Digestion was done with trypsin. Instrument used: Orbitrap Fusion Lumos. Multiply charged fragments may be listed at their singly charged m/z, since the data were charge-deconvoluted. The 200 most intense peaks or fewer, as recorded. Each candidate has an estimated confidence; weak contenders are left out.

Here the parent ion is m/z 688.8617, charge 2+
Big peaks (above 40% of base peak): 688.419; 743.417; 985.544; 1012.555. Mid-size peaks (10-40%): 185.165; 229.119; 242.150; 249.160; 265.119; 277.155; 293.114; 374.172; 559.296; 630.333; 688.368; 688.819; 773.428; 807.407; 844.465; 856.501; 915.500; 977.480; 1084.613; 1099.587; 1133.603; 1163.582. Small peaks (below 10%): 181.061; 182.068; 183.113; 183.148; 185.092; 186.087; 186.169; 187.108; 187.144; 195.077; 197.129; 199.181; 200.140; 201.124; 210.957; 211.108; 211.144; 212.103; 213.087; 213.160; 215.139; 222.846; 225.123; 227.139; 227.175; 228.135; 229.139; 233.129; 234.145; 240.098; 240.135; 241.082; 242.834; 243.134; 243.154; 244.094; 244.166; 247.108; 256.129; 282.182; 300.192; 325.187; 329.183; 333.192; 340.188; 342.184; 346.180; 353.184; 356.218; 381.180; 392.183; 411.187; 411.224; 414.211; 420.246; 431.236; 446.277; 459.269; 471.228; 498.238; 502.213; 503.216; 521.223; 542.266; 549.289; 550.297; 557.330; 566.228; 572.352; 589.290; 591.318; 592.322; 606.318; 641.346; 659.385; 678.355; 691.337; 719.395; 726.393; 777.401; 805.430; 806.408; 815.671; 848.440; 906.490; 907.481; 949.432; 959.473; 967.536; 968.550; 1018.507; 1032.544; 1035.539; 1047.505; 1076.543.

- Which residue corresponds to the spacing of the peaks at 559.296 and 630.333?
  That is a gap of 71.037, so it matches alanine (A) (residue mass 71.037).

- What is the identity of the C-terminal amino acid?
  R = arginine.

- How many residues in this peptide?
  It has 11 residues.

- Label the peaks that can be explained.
    431.236 y3
  559.296 y4
  630.333 y5
  743.417 y6
  856.501 y7
  985.544 y8
  1084.613 y9
  293.114 b2
  392.183 b3
  521.223 b4
  414.211 y3-NH3
  542.266 y4-NH3
  726.393 y6-NH3
  420.246 y7-NH3²⁺
  967.536 y8-H2O
  374.172 b3-H2O
  503.216 b4-H2O
  265.119 a2
  356.218 int(EIL)

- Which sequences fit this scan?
  EYVEILAQQQR (confidence 99%)

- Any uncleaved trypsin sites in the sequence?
  There are none.

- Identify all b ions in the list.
  b2, b3 and b4.

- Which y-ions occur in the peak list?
  y3, y4, y5, y6, y7, y8 and y9.

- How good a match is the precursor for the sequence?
  theoretical_mz=688.8621; error=-0.5 ppm.